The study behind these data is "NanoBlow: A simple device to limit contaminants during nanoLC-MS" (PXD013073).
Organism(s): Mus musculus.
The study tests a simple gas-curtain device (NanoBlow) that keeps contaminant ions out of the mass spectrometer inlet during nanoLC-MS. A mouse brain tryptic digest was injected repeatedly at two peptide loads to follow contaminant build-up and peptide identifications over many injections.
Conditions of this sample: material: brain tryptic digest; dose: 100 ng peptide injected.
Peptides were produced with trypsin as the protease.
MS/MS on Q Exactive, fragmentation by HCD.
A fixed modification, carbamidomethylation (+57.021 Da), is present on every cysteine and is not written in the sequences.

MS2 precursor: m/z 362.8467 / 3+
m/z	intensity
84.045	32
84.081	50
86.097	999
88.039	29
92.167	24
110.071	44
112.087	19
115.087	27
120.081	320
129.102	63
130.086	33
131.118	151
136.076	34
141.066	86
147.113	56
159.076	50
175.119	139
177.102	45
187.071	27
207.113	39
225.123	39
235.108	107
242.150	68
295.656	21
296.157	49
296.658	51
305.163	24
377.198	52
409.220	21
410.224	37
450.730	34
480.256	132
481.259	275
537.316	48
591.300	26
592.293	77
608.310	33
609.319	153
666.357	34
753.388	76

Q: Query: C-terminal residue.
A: Arginine [R].

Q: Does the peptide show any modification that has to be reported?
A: No, nothing to report.

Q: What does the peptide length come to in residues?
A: 9 residues long.

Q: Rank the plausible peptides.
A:
  ADFSEAYKR 0.99

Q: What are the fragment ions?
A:
84.045	Imm-E-H2O
84.081	Imm-K-NH3
88.039	Imm-D
112.087	Imm-R-NH3
120.081	Imm-F
136.076	Imm-Y
159.076	a2
175.119	y1
187.071	b2
377.198	y6^2
450.730	y7^2
537.316	y4
666.357	y5
753.388	y6

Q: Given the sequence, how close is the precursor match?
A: The calculated value is m/z 362.8453, and the resulting error is +3.8 ppm.

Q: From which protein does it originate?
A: 2',3'-cyclic-nucleotide 3'-phosphodiesterase (Cnp, P16330), residues 94 to 102.

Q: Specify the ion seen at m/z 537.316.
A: The m/z 537.316 peak is y4, meaning the last 4 residues (AYKR), charge 1+.